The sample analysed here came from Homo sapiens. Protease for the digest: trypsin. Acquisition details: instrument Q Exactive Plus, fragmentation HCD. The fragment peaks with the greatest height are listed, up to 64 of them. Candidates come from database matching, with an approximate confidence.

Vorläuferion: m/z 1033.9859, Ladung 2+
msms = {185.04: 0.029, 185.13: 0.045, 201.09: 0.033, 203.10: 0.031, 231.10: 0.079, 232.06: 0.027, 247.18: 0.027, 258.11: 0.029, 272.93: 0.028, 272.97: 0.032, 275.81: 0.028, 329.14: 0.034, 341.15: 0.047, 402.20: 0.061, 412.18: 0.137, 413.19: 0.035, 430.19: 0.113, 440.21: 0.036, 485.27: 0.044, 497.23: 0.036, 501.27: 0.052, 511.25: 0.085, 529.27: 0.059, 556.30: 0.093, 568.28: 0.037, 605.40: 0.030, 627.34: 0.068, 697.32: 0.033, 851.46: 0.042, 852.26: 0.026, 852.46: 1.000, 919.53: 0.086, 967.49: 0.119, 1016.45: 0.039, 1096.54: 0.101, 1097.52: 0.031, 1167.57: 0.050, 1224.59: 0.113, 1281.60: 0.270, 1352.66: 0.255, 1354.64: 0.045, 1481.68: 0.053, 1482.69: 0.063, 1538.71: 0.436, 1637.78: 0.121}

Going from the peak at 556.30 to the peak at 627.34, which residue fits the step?
They sit 71.04 apart, and that matches alanine (A) (residue mass 71.04).

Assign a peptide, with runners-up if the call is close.
1. TEAGAVGEAGGAEDPGAAAGGSVR[Label:13C(6)15N(4)] | 0.99

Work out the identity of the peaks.
y1 at 185.13 | EA internal at 201.09 | a2 at 203.10 | b2 at 231.10 | b4-H2O at 341.15 | a5 at 402.20 | b5-H2O at 412.18 | b5 at 430.19 | y5 at 485.27 | a6 at 501.27 | b6-H2O at 511.25 | b6 at 529.27 | y6 at 556.30 | b7-H2O at 568.28 | y7 at 627.34 | b8-H2O at 697.32 | y10 at 852.46 | y11 at 967.49 | y12 at 1096.54 | y13 at 1167.57 | y14 at 1224.59 | y15 at 1281.60 | y16 at 1352.66 | y17 at 1481.68 | y17 M+1 at 1482.69 | y18 at 1538.71 | y19 at 1637.78

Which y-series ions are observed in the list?
y1, y5, y6, y7, y10, y11, y12, y13, y14, y15, y16, y17, y18 and y19.